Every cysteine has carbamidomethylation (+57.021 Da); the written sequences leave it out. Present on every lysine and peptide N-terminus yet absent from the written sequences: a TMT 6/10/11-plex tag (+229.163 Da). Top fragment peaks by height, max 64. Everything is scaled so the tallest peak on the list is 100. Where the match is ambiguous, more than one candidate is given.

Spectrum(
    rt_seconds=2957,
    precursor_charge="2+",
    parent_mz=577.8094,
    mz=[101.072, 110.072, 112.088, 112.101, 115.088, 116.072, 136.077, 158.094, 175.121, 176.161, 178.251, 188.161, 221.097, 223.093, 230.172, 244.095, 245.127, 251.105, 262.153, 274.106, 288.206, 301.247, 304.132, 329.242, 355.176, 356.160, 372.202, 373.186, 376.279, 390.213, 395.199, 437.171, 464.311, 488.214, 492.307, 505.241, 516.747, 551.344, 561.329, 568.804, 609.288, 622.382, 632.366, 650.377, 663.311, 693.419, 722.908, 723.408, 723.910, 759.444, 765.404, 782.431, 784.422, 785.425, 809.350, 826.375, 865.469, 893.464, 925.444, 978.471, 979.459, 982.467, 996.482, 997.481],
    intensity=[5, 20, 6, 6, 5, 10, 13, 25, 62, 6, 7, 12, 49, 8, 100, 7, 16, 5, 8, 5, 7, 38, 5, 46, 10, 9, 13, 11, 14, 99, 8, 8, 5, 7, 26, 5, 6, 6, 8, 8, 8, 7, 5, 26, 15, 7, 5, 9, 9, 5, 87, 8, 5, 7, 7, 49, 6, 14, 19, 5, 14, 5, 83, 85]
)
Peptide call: VYSADQSR (confidence 99%)
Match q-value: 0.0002
Source protein: Putative amidase domain-containing protein (Dhaf_2504, B8FUB8)
Protein's organism: Desulfitobacterium hafniense
Neutral mass: 1153.604 Da
Fragment matches: 175.12: y1 | 262.15: y2 | 390.21: y3 | 505.24: y4 | 663.31: y6 | 826.38: y7 | 329.24: b1 | 492.31: b2 | 650.38: b4 | 765.40: b5 | 893.46: b6 | 158.09: y1-NH3 | 245.13: y2-NH3 | 372.20: y3-H2O | 373.19: y3-NH3 | 488.21: y4-NH3 | 809.35: y7-NH3 | 561.33: b3-H2O | 632.37: b4-H2O | 301.25: a1 | 464.31: a2 | 551.34: a3 | 622.38: a4 | 865.47: a6 | 568.80: precursor-H2O 2+ | 244.10: DQ internal | 251.11: YS internal | 274.11: SAD internal | 437.17: YSAD internal | 101.07: immonium Q | 112.09: immonium R-NH3 | 136.08: immonium Y | 230.17: tag ion

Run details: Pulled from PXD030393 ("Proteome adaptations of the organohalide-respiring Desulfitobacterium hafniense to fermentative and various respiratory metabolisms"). Sample species: Desulfitobacterium hafniense DCB-2. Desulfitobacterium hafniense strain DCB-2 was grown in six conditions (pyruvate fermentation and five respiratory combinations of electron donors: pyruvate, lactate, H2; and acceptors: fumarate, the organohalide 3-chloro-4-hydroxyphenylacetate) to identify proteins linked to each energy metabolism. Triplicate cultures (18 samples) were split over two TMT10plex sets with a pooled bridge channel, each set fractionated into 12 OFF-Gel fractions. Proteolysis was carried out with trypsin. Instrument and fragmentation method: Orbitrap Fusion Lumos, HCD.